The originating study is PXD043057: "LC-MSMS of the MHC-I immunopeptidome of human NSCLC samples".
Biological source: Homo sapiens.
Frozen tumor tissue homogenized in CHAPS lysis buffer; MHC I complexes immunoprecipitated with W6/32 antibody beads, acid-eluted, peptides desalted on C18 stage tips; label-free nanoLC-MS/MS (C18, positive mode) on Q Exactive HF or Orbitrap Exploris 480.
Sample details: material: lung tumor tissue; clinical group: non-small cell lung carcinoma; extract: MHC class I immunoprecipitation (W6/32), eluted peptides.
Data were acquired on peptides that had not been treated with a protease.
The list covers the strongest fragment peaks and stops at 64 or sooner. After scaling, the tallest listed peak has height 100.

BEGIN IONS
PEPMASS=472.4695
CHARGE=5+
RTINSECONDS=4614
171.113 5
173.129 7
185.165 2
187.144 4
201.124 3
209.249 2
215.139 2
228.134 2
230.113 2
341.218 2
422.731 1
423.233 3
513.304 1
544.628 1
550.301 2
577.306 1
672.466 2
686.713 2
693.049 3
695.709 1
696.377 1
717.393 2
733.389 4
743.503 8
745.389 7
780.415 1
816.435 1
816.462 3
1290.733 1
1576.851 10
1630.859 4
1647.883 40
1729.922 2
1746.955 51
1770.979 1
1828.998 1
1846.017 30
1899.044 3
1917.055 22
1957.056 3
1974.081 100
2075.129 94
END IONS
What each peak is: 1576.851 -> y(13)+, 1647.883 -> y(14)+ +A, 1746.955 -> y(15)+ +V, 1846.017 -> y(16)+ +V, 1917.055 -> y(17)+ +A, 1974.081 -> y(18)+ +G, 2075.129 -> y(19)+ +T, 171.113 -> b(2)+ +AV, 513.304 -> b(6)+, 780.415 -> y(13)-NH3++, 1630.859 -> y(14)-NH3+, 1729.922 -> y(15)-NH3+, 1828.998 -> y(16)-NH3+, 1899.044 -> y(17)-H2O+, 1957.056 -> y(18)-NH3+, 187.144 -> internal-IT-CO, 215.139 -> internal-IT, 228.134 -> internal-GAV, 230.113 -> internal-TGA, 341.218 -> internal-AVVA
Match: AVITGAVVAAVMWRRKSSDRKG
ID confidence: 0.90
PTMs: none | Chemical formula: C102H176N34O28S | Theoretical neutral mass: 2357.3114 Da | Precursor error: -0.1 ppm | Cleavages seen: 8 of 21 | Protein match: HLA class I histocompatibility antigen, A alpha chain (HLA-A, P04439) | Species: Homo sapiens